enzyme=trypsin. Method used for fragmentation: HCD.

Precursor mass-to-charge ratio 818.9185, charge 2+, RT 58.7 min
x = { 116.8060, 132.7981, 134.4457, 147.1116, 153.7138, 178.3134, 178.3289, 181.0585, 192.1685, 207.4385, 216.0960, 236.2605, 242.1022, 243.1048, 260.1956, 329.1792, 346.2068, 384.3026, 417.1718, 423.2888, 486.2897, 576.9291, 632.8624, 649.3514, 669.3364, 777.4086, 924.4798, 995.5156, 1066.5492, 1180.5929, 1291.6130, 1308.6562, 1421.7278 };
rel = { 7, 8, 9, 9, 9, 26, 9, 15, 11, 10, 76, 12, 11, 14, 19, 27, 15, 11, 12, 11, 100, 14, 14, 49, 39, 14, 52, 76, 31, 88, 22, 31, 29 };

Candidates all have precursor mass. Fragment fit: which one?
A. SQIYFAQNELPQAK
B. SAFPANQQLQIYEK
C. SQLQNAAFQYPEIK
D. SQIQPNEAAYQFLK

C: SQLQNAAFQYPEIK.

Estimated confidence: 0.99
Identified fragments:
mz,ion
147.11,y1
216.10,b2
243.10,QN internal
260.20,y2
329.18,b3
486.29,y4
649.35,y5
777.41,y6
924.48,y7
995.52,y8
1066.55,y9
1180.59,y10
1291.61,y11-NH3
1308.66,y11
1421.73,y12